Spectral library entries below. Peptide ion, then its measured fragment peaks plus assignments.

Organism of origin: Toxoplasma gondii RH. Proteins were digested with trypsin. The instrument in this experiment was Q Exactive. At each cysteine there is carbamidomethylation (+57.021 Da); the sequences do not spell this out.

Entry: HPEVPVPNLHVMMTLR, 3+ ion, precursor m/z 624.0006
'129.102','17'
'130.087','3'
'136.076','11'
'147.113','6'
'159.092','6'
'169.134','9'
'175.119','19' (y1)
'183.114','5'
'187.144','9'
'197.130','6'
'199.109','7'
'201.124','6'
'210.027','3'
'210.441','5'
'212.104','13'
'215.140','3'
'227.103','23'
'235.120','16' (b2)
'279.134','3'
'321.157','3'
'325.188','5' (int(PNL))
'326.173','8' (y5++)
'346.153','8' (b3-H2O)
'386.019','17'
'463.234','6' (b4)
'470.023','29'
'488.034','100'
'520.294','6' (y4)
'606.324','23' (y10++)
'641.344','7' (b6-H2O)
'651.333','21' (y5)
'659.357','7' (b6)
'750.404','20' (y6)
'777.394','9'
'852.441','5' (b8-H2O)
'870.437','6'
'887.463','12' (y7)
'1000.548','3' (y8)
'1211.643','13' (y10)
'1407.770','6' (y12)
Reliability: almost certain